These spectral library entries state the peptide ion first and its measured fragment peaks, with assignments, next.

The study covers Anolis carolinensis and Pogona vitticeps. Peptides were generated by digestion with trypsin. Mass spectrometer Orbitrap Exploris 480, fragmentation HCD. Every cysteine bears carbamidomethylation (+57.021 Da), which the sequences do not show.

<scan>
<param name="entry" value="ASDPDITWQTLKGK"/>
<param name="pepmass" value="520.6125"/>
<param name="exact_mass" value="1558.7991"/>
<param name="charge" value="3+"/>
<mz>113.07 127.09 129.10 130.07 131.08 141.07 142.59 147.11 155.08 159.08 159.09 169.13 171.08 175.07 184.11 185.09 186.10 201.13 203.07 204.13 213.09 226.10 256.09 274.10 298.18 300.12 305.24 314.21 326.17 328.12 332.23 409.21 416.19 423.91 427.22 429.58 429.91 445.32 446.31 481.28 537.82 542.25 546.36 576.67 595.32 612.31 613.30 634.85 643.86 656.41 657.40 674.42 701.38 744.92 745.37 860.51 941.58 943.53 961.55 1074.64 1075.67 1189.67 1199.65 1227.05</mz>
<rel>13 7 55 6 61 33 6 8 6 49 24 5 6 8 6 24 6 12 9 44 100 15 43 11 8 7 7 7 30 40 23 13 7 7 13 11 13 9 8 13 15 7 39 7 19 9 10 14 88 7 18 26 12 6 6 51 6 7 72 21 7 16 7 7</rel>
<ion>"" "" "y1-H2O" "" "a2" "b2-H2O" "" "y1" "" "b2" "Imm-W" "" "" "SD-CO internal" "" "DP-CO internal" "" "" "SD internal" "y2" "DP internal" "" "b3-H2O" "b3" "" "SDP internal" "" "" "PDI internal" "DPD internal" "y3" "" "TWQ internal" "" "PDIT internal" "y11^3" "y11^3 13C" "y4" "" "y8^2" "y9^2" "" "y5" "" "y10^2" "" "PDITW internal" "y11-H2O^2" "y11^2" "y6-H2O" "y6-NH3" "y6" "y12^2" "" "" "y7" "" "y8-H2O" "y8" "y9" "" "y10" "" ""</ion>
</scan>
Estimated confidence: 99%

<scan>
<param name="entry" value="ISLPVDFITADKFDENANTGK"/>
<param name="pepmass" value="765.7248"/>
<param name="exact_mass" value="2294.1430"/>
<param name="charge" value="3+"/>
<mz>110.17 110.22 120.08 129.10 147.11 169.13 173.13 183.11 183.15 197.13 201.12 204.14 211.15 263.11 296.20 305.18 312.16 376.19 419.23 431.23 459.23 490.27 530.26 544.32 562.28 572.31 604.31 641.34 655.34 655.65 661.32 673.36 699.02 699.68 705.83 726.38 733.35 744.39 762.37 835.91 848.38 859.42 884.41 884.91 893.42 942.95 982.47 982.97 991.48 995.45 1048.03 1049.00 1091.55 1123.55 1238.57 1309.61 1392.66 1393.64 1410.66 1412.63 1523.74 1524.72 1670.82 1785.85</mz>
<rel>4 4 5 12 4 32 23 18 4 17 35 11 3 5 23 14 34 4 9 14 34 6 3 8 5 16 9 3 6 3 24 6 5 3 17 3 11 3 12 17 13 6 4 6 46 20 7 13 100 18 10 5 13 11 15 14 3 6 34 5 9 5 3 4</rel>
<ion>"" "" "Imm-F" "y1-H2O" "y1" "PV-CO internal" "a2" "b2-H2O" "LP-CO internal" "PV internal" "b2" "y2" "LP internal" "DF internal" "b3-H2O" "y3" "PVD internal" "DFI internal" "y4" "" "PVDF internal" "y5" "" "" "y10^2" "PVDFI internal" "y6" "" "" "" "y18^3" "PVDFIT internal" "y19^3" "" "y13^2" "" "y7" "" "y14^2" "y15^2" "y8" "" "y16-H2O^2" "y16-NH3^2" "y16^2" "y17^2" "y18-H2O^2" "y18-NH3^2" "y18^2" "y9" "y19^2" "" "y20^2" "y10" "y11" "y12" "" "" "y13" "" "y14" "" "y15" "y16"</ion>
</scan>
Estimated confidence: 99%